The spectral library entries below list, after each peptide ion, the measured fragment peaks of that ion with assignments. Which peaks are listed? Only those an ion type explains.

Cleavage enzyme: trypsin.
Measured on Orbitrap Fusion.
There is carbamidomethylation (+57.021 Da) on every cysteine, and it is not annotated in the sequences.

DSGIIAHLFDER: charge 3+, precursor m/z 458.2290
(304.1631 100.0) <y2>
(1000.5197 80.4) <y8>
(816.4002 63.4) <y6>
(175.0730 58.9) <a2>
(566.2473 50.4) <y4>
(887.4485 40.3) <y7>
(585.8140 38.4) <y10²⁺>
(203.0682 36.7) <b2>
(679.3471 26.4) <y5>
(185.0572 20.0) <b2-H2O>
(242.0754 20.0) <b3-H2O>
(120.0809 18.3) <immonium F>
(284.1984 17.9) <int GII>
(1113.6016 14.8) <y9>
(175.1181 12.3) <y1>
(435.2701 12.2) <int IIAH>
(209.1026 12.2) <int AH>
(110.0726 8.1) <immonium H>
(251.1522 8.1) <int HL>
(260.0908 8.1) <b3>
(983.4966 4.1) <y8-NH3>
Reliability: 0.99